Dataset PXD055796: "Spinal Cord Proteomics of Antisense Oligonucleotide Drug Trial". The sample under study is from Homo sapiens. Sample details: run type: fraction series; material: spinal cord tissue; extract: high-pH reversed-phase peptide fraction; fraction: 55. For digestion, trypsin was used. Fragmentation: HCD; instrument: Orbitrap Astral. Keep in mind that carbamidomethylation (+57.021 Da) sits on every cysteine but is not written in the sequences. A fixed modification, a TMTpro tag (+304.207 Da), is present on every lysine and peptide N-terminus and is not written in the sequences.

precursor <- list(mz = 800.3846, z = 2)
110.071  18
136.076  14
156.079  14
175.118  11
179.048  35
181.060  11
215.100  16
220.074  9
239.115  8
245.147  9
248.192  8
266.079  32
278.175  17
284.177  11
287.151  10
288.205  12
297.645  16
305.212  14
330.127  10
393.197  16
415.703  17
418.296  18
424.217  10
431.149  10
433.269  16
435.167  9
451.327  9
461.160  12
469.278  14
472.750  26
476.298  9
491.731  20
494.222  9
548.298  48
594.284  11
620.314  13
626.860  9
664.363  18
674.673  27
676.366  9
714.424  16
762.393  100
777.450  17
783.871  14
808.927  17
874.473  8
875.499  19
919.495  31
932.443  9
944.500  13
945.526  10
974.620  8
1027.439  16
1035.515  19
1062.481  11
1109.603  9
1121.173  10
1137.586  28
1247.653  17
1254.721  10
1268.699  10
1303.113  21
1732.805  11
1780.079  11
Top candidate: QDVDLCLVSSC
Match probability: 99%
Source protein: Microtubule-associated protein 1B (MAP1B, P46821)
Protein positions: 2078-2088
Interpreted peaks:
762.393,b4+
548.298,b2+
179.048,y1+
266.079,y2+
1035.515,b6+
1247.653,b8+
433.269,b1+
305.212,whole tag
330.127,internal-DVD